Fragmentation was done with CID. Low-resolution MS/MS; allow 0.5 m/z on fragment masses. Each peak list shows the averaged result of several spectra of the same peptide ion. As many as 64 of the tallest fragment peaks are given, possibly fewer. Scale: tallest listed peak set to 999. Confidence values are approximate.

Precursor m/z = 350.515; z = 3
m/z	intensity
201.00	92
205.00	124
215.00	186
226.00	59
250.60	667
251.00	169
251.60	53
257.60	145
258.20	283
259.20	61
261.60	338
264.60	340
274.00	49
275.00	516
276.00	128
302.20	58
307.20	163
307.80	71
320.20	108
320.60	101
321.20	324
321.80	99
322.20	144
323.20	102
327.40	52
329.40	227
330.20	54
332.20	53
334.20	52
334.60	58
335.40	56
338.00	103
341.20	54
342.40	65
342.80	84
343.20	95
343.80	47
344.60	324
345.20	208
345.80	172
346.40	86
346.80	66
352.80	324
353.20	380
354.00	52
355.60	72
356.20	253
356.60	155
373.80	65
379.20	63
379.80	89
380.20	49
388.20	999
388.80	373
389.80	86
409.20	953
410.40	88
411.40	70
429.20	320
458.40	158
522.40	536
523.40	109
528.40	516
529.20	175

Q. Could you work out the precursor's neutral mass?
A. 1048.523 Da = 3 × (m/z − 1.00728).

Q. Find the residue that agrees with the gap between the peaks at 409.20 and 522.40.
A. The two peaks differ by 113.20; this matches leucine or isoleucine (L/I), residue mass 113.08.

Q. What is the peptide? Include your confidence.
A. HHPGVLSM[+15.9949]R (98%)

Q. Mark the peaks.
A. 261.60 is y4^2+; 264.60 is b5^2+; 275.00 is b2; 321.20 is b6^2+; 344.60 is p-H2O^3+; 388.20 is y7^2+; 409.20 is y3; 410.40 is y3 M+1; 429.20 is b4; 522.40 is y4; 523.40 is y4 M+1; 528.40 is b5

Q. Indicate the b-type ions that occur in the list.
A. b2, b4, b5 and b6.

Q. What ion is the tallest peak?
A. Ion y7^2+ is the peak at m/z 388.20: the last 7 residues (PGVLSMR), charge 2+.